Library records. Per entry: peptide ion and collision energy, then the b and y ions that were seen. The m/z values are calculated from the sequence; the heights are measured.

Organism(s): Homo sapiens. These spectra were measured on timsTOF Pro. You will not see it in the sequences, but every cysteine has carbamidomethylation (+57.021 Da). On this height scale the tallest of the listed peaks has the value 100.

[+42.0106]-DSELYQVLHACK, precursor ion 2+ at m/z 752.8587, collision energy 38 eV
307.143 32 y2
374.119 100 b3
378.181 32 y3
487.203 27 b4
515.240 39 y4
628.324 48 y5
650.267 30 b5
727.392 33 y6
855.451 25 y7
877.394 6 b7
1018.514 37 y8
1127.537 32 b9
1131.598 28 y9

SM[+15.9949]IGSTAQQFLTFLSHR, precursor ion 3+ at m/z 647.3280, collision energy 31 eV
235.075 33 b2
348.159 28 b3
399.210 89 y3
405.180 14 b4
437.251 40 y7^2
492.212 52 b5
512.294 56 y4
574.814 32 y9^2
638.844 35 y10^2
659.362 100 y5
664.297 44 b7
674.362 42 y11^2
724.886 30 y12^2
760.410 98 y6
768.402 42 y13^2
796.913 67 y14^2
853.455 53 y15^2
873.494 25 y7
920.414 18 b9
1020.562 58 y8
1067.483 33 b10
1148.621 8 y9
1276.680 21 y10

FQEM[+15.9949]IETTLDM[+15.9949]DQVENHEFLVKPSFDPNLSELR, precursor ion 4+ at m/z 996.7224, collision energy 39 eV
276.134 51 b2
366.206 59 y6^2
405.177 41 b3
504.278 30 y4
552.212 90 b4
637.822 100 y11^2
665.296 78 b5
701.870 70 y12^2
751.404 37 y13^2
794.339 30 b6
828.457 45 y7
881.480 51 y15^2
895.387 46 b7
943.484 34 y8
996.434 81 b8
1014.531 29 y17^2
1090.553 36 y9
1109.518 22 b9
1136.074 78 y19^2
1185.499 8 b19^2
1274.638 9 y11

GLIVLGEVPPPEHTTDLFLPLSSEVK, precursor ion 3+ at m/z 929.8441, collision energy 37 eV
246.181 31 y2
284.197 54 b3
383.265 100 b4
462.256 23 y4
496.349 61 b5
549.288 31 y5
553.371 33 b6
662.372 23 y6
682.413 32 b7
759.425 25 y7
781.482 75 b8
793.925 28 y14^2
872.509 13 y8
906.973 29 y16^2
955.499 42 y17^2
1004.025 91 y18^2
1015.054 35 b19^2
1019.577 34 y9
1053.560 56 y19^2
1118.081 23 y20^2
1146.592 81 y21^2
1203.134 76 y22^2
1252.668 62 y23^2
1348.736 14 y12

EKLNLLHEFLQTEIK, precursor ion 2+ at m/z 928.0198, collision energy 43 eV
260.197 99 y2
371.229 43 b3
389.239 63 y3
485.272 76 b4
490.287 62 y4
598.356 49 b5
618.346 100 y5
711.440 75 b6
731.430 60 y6
848.499 27 b7
878.498 58 y7
977.541 12 b8
1007.541 66 y8
1124.610 46 b9
1144.600 79 y9
1237.694 12 b10
1257.684 46 y10
1466.800 11 b12
1484.811 61 y12
1597.895 40 y13

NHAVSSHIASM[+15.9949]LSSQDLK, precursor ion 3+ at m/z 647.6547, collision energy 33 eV
252.109 42 b2
323.146 73 b3
367.172 68 b7^2
604.813 73 y11^2
673.343 100 y12^2
677.346 84 y6
733.338 34 b7
790.430 62 y7
809.909 85 y15^2
845.427 72 y16^2
846.422 100 b8
937.466 49 y8
1095.535 34 y10
1264.610 33 b12

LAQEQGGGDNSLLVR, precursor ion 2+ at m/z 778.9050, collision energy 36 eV
274.187 32 y2
313.187 100 b3
387.271 51 y3
442.230 69 b4
500.355 46 y4
570.288 86 b5
587.388 41 y5
627.310 26 b6
684.331 6 b7
701.430 38 y6
741.353 19 b8
816.457 28 y7
856.380 5 b9
873.479 47 y8
930.500 58 y9
987.522 33 y10
1057.454 21 b11
1115.580 56 y11
1244.623 93 y12
1283.623 21 b13
1372.682 28 y13
1443.719 11 y14

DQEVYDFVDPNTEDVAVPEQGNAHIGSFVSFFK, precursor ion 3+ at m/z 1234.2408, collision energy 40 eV
373.135 35 b3
472.204 100 b4
635.267 52 b5
882.939 61 y16^2
897.362 26 b7
918.472 39 y8
967.992 84 y18^2
996.431 38 b8
1111.458 49 b9
1295.632 58 y24^2
1353.146 38 y25^2
1353.695 53 y12
1533.728 82 y28^2
1630.736 75 b30^2

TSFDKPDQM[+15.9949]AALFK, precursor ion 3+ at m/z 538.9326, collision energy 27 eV
294.181 46 y2
407.265 53 y3
478.302 44 y4
518.760 51 y9^2
549.340 49 y5
579.277 30 b5
582.808 89 y10^2
640.321 42 y11^2
696.375 33 y6
713.855 100 y12^2
757.371 50 y13^2
824.433 16 y7
919.416 42 b8
939.460 30 y8
1036.513 37 y9

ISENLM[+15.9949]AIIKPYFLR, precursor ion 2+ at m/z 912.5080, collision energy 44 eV
288.203 24 y2
435.271 30 y3
444.209 59 b4
557.293 12 b5
598.335 18 y4
695.388 100 y5
704.328 41 b6
775.365 38 b7
823.482 18 y6
888.450 21 b8
936.567 23 y7
1001.534 12 b9
1049.651 63 y8
1120.688 27 y9
1267.723 15 y10

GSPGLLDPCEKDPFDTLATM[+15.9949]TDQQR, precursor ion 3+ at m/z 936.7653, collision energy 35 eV
303.178 22 y2
412.219 46 b5
431.236 50 y3
448.201 39 y7^2
483.719 15 y8^2
525.303 56 b6
540.261 45 y9^2
546.263 35 y4
590.785 25 y10^2
635.293 30 b12^2
640.330 35 b7
647.311 100 y5
648.298 41 y11^2
721.833 17 y12^2
737.383 29 b8
757.353 42 b14^2
770.359 12 y13^2
794.346 55 y6
814.867 30 b15^2
865.391 44 b16^2
895.394 39 y7
897.413 14 b9
921.933 36 b17^2
956.441 20 y16^2
957.451 68 b18^2
966.431 51 y8
1007.975 54 b19^2
1026.456 5 b10
1079.515 7 y9
1081.493 21 b20^2
1084.983 59 y18^2
1132.016 14 b21^2
1142.496 24 y19^2
1180.563 15 y10
1199.038 38 y20^2
1253.559 25 b23^2
1269.578 31 b12
1284.091 35 y22^2
1295.590 32 y11
1317.589 23 b24^2
1332.618 34 y23^2
1366.631 26 b13
1513.699 5 b14